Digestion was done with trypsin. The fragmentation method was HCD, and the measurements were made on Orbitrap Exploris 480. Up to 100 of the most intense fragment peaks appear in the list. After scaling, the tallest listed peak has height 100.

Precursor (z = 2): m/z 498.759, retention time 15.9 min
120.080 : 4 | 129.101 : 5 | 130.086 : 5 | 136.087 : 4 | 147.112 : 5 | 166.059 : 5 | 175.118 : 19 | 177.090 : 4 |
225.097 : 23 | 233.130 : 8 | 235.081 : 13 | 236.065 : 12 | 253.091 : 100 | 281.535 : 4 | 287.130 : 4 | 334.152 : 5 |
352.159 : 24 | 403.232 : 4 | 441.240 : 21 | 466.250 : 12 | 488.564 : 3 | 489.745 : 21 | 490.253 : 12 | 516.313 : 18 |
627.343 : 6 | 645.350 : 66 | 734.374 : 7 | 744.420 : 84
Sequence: DHVEVLER (confidence 50%); or HDVEVLER (confidence 25%)
Marked peaks (top candidate): 253.091: b(2); 744.420: y(6); 645.350: y(5); 352.159: b(3); 225.097: a(2); 489.745: p-H2O²⁺; 441.240: y(7)²⁺; 175.118: y(1); 516.313: y(4); 235.081: b(2)-H2O; 627.343: y(5)-H2O; 334.152: b(3)-H2O; 287.130: y(2)-NH3